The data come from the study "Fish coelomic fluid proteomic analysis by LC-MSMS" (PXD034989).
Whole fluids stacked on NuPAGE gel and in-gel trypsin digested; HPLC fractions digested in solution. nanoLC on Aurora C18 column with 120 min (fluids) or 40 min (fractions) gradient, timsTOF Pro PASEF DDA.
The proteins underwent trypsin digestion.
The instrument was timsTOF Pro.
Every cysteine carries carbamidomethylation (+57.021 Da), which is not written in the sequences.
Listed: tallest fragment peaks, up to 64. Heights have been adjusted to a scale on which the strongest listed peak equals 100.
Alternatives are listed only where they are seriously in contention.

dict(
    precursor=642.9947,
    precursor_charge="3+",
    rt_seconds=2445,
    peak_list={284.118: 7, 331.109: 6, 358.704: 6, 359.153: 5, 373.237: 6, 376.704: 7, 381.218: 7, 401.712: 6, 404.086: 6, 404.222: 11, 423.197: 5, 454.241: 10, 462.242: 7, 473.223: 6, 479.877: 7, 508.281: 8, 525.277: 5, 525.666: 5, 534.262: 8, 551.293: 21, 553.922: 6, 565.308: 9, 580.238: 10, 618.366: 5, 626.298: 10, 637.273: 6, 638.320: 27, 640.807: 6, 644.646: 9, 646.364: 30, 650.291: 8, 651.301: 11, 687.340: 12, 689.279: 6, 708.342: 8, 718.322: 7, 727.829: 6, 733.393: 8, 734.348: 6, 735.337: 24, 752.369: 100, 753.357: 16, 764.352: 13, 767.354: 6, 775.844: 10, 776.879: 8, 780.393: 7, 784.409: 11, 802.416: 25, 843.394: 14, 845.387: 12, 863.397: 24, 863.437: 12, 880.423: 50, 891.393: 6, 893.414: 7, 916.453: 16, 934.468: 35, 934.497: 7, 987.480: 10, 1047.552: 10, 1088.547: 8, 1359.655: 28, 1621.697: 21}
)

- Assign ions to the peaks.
  404.22 (y3 +TQR); 551.29 (y4 +F); 638.32 (y5 +S); 752.37 (y6 +N); 880.42 (y7 +Q); 646.36 (b6); 733.39 (b7 +S); 934.47 (b9 +SN); 1047.55 (b10 +L); 534.26 (y4-NH3); 734.35 (y6-H2O); 735.34 (y6-NH3); 863.40 (y7-NH3); 802.42 (b8-H2O); 401.71 (b8-H2O++); 916.45 (b9-H2O); 1359.66 (b13-NH3); 618.37 (a6); 462.24 (internal-PVHQ)

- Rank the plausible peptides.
  APVHQLSSNLQNSFTQR
Estimated probability: 99%

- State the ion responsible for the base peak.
  Peak at m/z 752.369, assigned y6: the last 6 residues (NSFTQR), charge 1+.